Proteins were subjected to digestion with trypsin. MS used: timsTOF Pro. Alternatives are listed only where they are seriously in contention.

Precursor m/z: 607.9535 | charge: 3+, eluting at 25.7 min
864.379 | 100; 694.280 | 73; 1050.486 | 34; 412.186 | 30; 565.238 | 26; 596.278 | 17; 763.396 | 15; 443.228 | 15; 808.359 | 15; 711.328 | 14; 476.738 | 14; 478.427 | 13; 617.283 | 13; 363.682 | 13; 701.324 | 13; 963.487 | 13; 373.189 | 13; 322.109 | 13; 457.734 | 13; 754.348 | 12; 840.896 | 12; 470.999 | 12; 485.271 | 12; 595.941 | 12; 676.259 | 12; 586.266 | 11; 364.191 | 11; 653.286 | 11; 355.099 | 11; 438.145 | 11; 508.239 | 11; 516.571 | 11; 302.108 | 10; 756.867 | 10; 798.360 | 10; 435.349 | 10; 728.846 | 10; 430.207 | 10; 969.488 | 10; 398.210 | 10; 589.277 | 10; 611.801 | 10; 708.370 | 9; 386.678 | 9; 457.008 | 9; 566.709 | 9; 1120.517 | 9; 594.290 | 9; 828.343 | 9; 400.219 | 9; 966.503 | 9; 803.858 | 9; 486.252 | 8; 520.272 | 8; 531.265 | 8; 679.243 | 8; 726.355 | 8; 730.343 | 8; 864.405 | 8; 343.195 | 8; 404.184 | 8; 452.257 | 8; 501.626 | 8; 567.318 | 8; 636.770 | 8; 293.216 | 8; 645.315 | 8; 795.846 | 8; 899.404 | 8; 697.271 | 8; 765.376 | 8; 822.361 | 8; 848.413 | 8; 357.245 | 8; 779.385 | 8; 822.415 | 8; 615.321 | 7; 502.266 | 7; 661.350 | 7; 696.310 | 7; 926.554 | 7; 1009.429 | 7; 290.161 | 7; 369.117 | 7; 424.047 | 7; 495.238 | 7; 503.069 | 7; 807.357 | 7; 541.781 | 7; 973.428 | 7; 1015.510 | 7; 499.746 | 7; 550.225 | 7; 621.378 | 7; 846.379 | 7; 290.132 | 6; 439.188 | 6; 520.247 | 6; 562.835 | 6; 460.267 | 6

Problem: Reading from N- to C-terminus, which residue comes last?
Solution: That is arginine (R).

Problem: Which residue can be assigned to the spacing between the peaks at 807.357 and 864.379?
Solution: Observed 57.022, residue mass 57.021, matched to glycine (G).

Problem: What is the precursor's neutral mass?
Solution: Subtract 1.00728 from the m/z and multiply the result by 3: 1820.839 Da.

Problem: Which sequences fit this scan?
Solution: EYKVDHSVGLEC(+57.02)TER
Probability correct: 99%

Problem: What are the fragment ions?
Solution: [(343.195, "internal-KVD"), (386.678, "b6++"), (404.184, "y6++"), (430.207, "b7++"), (439.188, "internal-VDHS"), (502.266, "b4-H2O"), (508.239, "b9++"), (520.272, "b4"), (565.238, "y4"), (617.283, "b5-H2O"), (676.259, "y5-H2O"), (694.280, "y5"), (701.324, "y12++"), (754.348, "b6-H2O"), (756.867, "y13-NH3++"), (765.376, "y13++"), (807.357, "y6"), (846.379, "y7-H2O"), (864.379, "y7"), (1050.486, "y9")]

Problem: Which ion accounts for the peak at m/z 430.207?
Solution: Identity of m/z 430.207: b7++ - the first 7 residues (EYKVDHS), charge 2+.

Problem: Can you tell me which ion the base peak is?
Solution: Identity of m/z 864.379: y7 - the last 7 residues (GLECTER), charge 1+.

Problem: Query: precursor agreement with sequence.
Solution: m/z calculated: 607.9527. Resulting error: +1.3 ppm.

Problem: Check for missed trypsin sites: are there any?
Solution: 1 skipped, after K3.